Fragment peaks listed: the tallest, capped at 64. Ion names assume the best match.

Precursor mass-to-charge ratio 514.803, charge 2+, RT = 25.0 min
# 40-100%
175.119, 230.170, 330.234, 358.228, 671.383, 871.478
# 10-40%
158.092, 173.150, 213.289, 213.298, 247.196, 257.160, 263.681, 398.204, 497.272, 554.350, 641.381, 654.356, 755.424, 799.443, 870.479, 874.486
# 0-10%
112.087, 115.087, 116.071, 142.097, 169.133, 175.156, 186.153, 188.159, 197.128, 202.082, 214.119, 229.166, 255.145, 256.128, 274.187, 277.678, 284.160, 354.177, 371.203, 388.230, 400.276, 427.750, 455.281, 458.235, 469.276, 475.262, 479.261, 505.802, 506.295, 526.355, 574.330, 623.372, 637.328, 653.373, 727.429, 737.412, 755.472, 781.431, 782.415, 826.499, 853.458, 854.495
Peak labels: imm(R-17) at 112.087, y1-17 at 158.092, int(PV-28) at 169.133, y1 at 175.119, int(PV) at 197.128, int(SN) at 202.082, int(NV) at 214.119, tag ion at 230.170, y2-17 at 257.160, y2 at 274.187, int(PVS) at 284.160, a1 at 330.234, b1 at 358.228, y3-17 at 371.203, y3 at 388.230, int(PVSN) at 398.204, b2 at 455.281, y4-17 at 458.235, y4 at 475.262, int(PVSNV) at 497.272, precursor-18^2 at 505.802, precursor-17^2 at 506.295, a3 at 526.355, b3 at 554.350, y5 at 574.330, b4-18 at 623.372, b4 at 641.381, y6-18 at 653.373, y6-17 at 654.356, y6 at 671.383, a5 at 727.429, b5-18 at 737.412, b5 at 755.424, a6 at 826.499, b6 at 854.495
Proposed sequence: [+229.1629]-QPVSNVR (99%)
Monoisotopic mass: 1027.5977 Da; Matched intensity: 69%; Cleavages seen: 6 of 6; Species: Equus caballus; Order not shown by the fragments: none

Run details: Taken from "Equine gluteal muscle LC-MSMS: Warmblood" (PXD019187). Sample source (organism): Equus caballus. Conditions of this sample: strain: Warmblood; material: gluteus medius muscle; mixed groups: myofibrillar myopathy and control horses in one TMT10 set; extract: RIPA buffer protein extract, tryptic peptides. Peptides were generated by digestion with trypsin. For these measurements the instrument was Q Exactive HF.